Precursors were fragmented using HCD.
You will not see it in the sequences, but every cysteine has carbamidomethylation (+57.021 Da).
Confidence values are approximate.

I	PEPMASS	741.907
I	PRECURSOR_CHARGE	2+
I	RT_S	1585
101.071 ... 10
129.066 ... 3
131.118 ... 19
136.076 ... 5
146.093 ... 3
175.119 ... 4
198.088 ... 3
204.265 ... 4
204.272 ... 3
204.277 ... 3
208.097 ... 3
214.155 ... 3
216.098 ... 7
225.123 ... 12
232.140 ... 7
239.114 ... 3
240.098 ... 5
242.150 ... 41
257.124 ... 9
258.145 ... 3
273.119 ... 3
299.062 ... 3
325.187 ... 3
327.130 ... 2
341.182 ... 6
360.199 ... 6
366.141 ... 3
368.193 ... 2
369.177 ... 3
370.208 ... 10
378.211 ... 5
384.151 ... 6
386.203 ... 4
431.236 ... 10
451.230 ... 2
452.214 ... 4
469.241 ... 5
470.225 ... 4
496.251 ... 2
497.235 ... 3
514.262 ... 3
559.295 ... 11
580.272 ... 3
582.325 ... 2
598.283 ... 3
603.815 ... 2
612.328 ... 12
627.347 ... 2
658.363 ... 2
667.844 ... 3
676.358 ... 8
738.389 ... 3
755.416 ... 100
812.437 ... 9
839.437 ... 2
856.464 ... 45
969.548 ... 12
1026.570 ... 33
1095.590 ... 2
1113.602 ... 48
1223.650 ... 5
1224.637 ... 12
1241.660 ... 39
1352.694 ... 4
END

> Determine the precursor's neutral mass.
Mass (neutral) 1481.799 Da, computed as (m/z − 1.00728) × 2.

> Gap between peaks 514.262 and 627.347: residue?
gap=113.085; residue=leucine or isoleucine (L/I); residue mass=113.084

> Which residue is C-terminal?
R, arginine.

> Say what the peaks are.
175.119: y1+
232.140: y2+
360.199: y3+
431.236: y4+
559.295: y5+
658.363: y6+
755.416: y7+
378.211: y7++
856.464: y8+
969.548: y9+
1026.570: y10+
1113.602: y11+
1241.660: y12+
242.150: b2+
370.208: b3+
514.262: b5+
627.347: b6+
738.389: y7-NH3+
839.437: y8-NH3+
1095.590: y11-H2O+
1223.650: y12-H2O+
1224.637: y12-NH3+
612.328: y12-H2O++
1352.694: y13-NH3+
676.358: y13-H2O++
225.123: b2-NH3+
496.251: b5-H2O+
497.235: b5-NH3+
214.155: a2+
198.088: int QS-H2O
216.098: int QS
257.124: int QQ
258.145: int SGL
273.119: int QSG
325.187: int PVQ
386.203: int QSGL
101.071: immonium Q

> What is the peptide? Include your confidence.
IQQSGLTPVQAQGR - confident, 99%